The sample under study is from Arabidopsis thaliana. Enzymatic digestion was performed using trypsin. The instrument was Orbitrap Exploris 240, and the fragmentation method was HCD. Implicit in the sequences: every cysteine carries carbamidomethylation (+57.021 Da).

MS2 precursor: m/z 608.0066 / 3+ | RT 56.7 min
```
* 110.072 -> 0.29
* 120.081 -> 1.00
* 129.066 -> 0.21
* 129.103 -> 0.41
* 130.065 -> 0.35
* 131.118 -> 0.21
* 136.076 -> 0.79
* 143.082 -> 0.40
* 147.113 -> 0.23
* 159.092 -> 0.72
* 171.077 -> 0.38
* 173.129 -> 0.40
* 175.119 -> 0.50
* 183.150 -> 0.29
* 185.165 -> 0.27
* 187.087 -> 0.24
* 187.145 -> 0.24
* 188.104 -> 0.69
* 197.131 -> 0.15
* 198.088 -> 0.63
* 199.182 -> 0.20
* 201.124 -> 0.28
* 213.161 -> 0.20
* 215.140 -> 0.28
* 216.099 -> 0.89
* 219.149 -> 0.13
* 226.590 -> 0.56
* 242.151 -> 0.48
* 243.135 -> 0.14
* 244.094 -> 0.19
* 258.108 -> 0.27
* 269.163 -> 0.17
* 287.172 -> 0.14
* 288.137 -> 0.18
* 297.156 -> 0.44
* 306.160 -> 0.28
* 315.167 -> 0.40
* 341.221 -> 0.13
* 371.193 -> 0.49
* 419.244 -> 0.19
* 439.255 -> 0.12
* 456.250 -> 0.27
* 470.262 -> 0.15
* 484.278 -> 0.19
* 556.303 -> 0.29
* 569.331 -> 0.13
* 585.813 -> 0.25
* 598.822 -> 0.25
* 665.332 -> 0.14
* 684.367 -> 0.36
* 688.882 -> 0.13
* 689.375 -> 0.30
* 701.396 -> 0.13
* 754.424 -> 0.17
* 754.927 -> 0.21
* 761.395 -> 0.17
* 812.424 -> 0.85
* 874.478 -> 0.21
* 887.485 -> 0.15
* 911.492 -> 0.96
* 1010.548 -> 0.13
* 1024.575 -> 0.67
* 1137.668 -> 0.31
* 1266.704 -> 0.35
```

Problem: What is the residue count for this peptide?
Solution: 15 amino acid residues.

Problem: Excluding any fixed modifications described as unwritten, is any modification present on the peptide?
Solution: None to report.

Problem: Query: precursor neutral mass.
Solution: By the relation M = (m/z − 1.00728) × 3, M is 1820.998 Da.

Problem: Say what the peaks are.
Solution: 110.072 (immonium H); 173.129 (internal TV-CO); 175.119 (y1); 185.165 (internal VL-CO); 188.104 (a2); 198.088 (b2-H2O); 201.124 (internal TV); 213.161 (internal VL); 215.140 (internal EL-CO); 216.099 (b2); 242.151 (internal LQ); 243.135 (internal EL); 258.108 (internal QE); 287.172 (a3); 297.156 (b3-H2O); 306.160 (y2); 315.167 (b3); 341.221 (internal VLQ); 371.193 (internal LQE); 419.244 (y3); 456.250 (y7++); 470.262 (internal VLQE); 484.278 (internal LQEL); 556.303 (b5); 569.331 (y9++); 684.367 (y5); 688.882 (y11-H2O++); 689.375 (y11-NH3++); 754.424 (y12++); 754.927 (y12++ 13C); 812.424 (y6); 911.492 (y7); 1024.575 (y8); 1137.668 (y9); 1266.704 (b11)

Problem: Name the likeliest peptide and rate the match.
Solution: NTVLQELIVQQHLMR
Estimated confidence: secure, 99%
Next best: none

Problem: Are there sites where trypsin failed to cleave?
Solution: There are none.

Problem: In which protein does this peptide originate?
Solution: Protein THYLAKOID FORMATION 1, chloroplastic (THF1, Q9SKT0), residues 87 to 101.

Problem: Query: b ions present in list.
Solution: b2, b3, b5 and b11.

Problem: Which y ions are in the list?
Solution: y1, y2, y3, y5, y6, y7, y8, y9 and y12.